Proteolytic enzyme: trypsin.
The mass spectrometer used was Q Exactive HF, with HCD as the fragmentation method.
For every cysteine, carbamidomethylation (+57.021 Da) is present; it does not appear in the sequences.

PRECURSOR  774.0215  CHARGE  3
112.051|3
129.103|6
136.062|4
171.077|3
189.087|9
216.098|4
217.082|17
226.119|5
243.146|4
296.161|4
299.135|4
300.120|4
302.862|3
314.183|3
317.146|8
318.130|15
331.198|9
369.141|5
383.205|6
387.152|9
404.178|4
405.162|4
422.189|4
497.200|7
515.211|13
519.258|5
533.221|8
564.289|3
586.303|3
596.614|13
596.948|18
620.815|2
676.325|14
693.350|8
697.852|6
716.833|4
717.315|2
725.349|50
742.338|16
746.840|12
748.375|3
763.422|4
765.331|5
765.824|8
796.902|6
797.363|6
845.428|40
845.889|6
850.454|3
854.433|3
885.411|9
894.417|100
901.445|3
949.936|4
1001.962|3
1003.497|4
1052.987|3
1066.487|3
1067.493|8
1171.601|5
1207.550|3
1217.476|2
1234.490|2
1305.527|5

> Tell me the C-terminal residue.
Residue: arginine (R).

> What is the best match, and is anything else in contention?
  SETSQPPTPGS(+79.97)PSHSPLHSGPR | near certain

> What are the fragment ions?
763.422: y7
850.454: y8
1171.601: y11
586.303: y11++
746.840: y14++
797.363: y15++
845.889: y16++
894.417: y17++
1001.962: y19++
217.082: b2
318.130: b3
405.162: b4
533.221: b5
620.815: y12-H3PO4++
697.852: y14-H3PO4++
748.375: y15-H3PO4++
796.902: y16-H3PO4++
845.428: y17-H3PO4++
885.411: y17-H2O++
949.936: y18-NH3++
1003.497: y20-H3PO4++
300.120: b3-H2O
387.152: b4-H2O
515.211: b5-H2O
189.087: a2
216.098: internal SQ
226.119: internal QP
296.161: internal PPT
299.135: internal TSQ-H2O
317.146: internal TSQ

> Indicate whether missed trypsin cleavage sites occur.
Count: 0.

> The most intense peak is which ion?
m/z 894.417 represents y17++, namely the last 17 residues (PPTPGSPSHSPLHSGPR), charge 2+.